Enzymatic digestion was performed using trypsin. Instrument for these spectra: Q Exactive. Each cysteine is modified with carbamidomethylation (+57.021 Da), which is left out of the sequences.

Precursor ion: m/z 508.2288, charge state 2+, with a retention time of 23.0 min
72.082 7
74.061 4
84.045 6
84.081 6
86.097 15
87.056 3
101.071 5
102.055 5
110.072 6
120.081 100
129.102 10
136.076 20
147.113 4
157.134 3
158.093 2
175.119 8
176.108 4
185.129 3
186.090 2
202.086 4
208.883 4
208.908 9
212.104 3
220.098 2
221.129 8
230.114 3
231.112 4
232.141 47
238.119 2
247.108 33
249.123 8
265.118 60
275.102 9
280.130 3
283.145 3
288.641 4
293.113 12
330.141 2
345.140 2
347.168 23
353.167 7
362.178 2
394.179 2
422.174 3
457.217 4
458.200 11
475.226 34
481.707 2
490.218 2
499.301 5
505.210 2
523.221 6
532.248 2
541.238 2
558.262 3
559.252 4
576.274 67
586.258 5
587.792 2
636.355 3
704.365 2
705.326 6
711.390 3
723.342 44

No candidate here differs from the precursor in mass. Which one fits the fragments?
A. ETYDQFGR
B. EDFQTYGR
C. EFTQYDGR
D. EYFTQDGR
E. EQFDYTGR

D
Matches (b and y ions) = 2 for A, 2 for B, 3 for C, 10 for D and 2 for E.

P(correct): 0.99
Identified fragments: imm(T) 74.061 | imm(E-H2O) 84.045 | imm(Q) 101.071 | a1 102.055 | imm(F) 120.081 | imm(Y) 136.076 | y1-NH3 158.093 | y1 175.119 | internal TQ-H2O 212.104 | internal FT-CO 221.129 | internal TQ 230.114 | internal FT-H2O 231.112 | y2 232.141 | y4^2 238.119 | internal FT 249.123 | a2 265.118 | b2-H2O 275.102 | y5-NH3^2 280.130 | y5^2 288.641 | b2 293.113 | y3-NH3 330.141 | internal TQD 345.140 | y3 347.168 | y6-H2O^2 353.167 | y6^2 362.178 | b3-H2O 422.174 | y4-H2O 457.217 | y4-NH3 458.200 | y4 475.226 | b4-H2O 523.221 | y5-H2O 558.262 | y5-NH3 559.252 | y5 576.274 | y6-H2O 705.326 | y6 723.342